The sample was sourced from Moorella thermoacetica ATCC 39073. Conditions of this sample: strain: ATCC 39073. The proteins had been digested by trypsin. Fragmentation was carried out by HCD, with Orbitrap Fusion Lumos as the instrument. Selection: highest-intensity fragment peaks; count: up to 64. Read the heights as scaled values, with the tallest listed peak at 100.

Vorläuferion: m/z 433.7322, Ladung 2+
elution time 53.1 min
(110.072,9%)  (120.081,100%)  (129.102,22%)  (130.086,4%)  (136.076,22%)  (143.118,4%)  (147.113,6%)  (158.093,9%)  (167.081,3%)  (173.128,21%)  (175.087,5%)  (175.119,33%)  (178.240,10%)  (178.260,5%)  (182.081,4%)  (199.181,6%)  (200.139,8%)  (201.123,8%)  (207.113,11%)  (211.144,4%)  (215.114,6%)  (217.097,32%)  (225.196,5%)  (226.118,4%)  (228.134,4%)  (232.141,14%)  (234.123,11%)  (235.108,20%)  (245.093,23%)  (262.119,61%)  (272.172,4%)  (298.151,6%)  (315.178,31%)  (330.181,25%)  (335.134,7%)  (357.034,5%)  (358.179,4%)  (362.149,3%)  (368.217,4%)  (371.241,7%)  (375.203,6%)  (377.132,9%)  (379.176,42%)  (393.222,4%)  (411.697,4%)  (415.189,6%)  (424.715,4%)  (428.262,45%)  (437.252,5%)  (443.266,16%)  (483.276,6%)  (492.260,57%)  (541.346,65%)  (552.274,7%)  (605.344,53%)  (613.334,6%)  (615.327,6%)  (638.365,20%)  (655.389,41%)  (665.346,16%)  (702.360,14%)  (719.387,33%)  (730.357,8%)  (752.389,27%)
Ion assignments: 175.12 y1, 232.14 y2, 379.18 y3, 492.26 y4, 605.34 y5, 719.39 y6, 262.12 b2, 375.20 b3, 158.09 y1-NH3, 215.11 y2-NH3, 315.18 y3-CH4SO, 362.15 y3-NH3, 428.26 y4-CH4SO, 541.35 y5-CH4SO, 655.39 y6-CH4SO, 702.36 y6-NH3, 245.09 b2-NH3, 358.18 b3-NH3, 234.12 a2, 200.14 int NL-CO, 228.13 int NL, 120.08 Imm-F
Best match: FNLLM[Oxidation]GR
Assignment confidence: very strong
Modified residues: oxidation on M5
Mass error: +2.1 ppm
Matched intensity: 62%